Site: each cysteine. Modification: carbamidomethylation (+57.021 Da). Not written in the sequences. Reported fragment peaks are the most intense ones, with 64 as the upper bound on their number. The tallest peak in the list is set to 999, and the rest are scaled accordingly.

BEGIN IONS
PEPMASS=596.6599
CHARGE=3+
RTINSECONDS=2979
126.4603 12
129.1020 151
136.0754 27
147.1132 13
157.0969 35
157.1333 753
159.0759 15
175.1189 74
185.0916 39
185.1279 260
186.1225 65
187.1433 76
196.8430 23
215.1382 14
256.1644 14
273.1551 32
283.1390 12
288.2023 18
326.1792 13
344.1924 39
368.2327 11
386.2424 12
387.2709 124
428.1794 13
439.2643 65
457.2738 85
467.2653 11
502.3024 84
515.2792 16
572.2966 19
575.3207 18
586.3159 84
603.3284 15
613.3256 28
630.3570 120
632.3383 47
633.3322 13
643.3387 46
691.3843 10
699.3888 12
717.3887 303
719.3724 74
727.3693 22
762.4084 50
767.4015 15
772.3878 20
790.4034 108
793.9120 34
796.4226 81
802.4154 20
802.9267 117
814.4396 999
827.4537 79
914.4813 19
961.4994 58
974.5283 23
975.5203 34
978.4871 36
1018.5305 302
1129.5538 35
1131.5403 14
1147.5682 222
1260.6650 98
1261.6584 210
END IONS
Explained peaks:
- 175.1189: y1
- 288.2023: y2
- 387.2709: y3
- 502.3024: y4
- 630.3570: y5
- 717.3887: y6
- 814.4396: y7
- 961.4994: y8
- 1018.5305: y9
- 1147.5682: y10
- 1260.6650: y11
- 802.4154: y15++
- 185.1279: b2
- 256.1644: b3
- 827.4537: b9
- 974.5283: b10
- 613.3256: y5-NH3
- 796.4226: y7-H2O
- 1129.5538: y10-H2O
- 793.9120: y15-NH3++
- 157.1333: a2
- 157.0969: int(PS-CO)
- 159.0759: int(AS)
- 185.0916: int(PS)
- 186.1225: int(GK)
- 273.1551: int(SGK)
- 344.1924: int(ASGK)
- 428.1794: int(PSQD)
Ranking:
  AIASGKLEGFPSQDVLR - 99%
Modified residues: none
Elemental formula: C79H130N22O25
Precursor mass error: +0.1 ppm
Explained intensity: 72%
Protein: ABC transporter domain-containing protein (SMACR_09589, A0A8S8ZD37)
Residues the ladder does not order: A1-I2, S4-K6

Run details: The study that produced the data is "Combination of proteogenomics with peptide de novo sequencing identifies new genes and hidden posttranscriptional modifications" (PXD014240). The specimen is from Sordaria macrospora. Recorded for this sample: strain: R19027 (wild type); genotype: wild type; genome: PRJNA391581; material: mycelium; time: 7 days; medium: BMM liquid medium; method: trypsin digestion, pH 8. The digest was prepared with trypsin.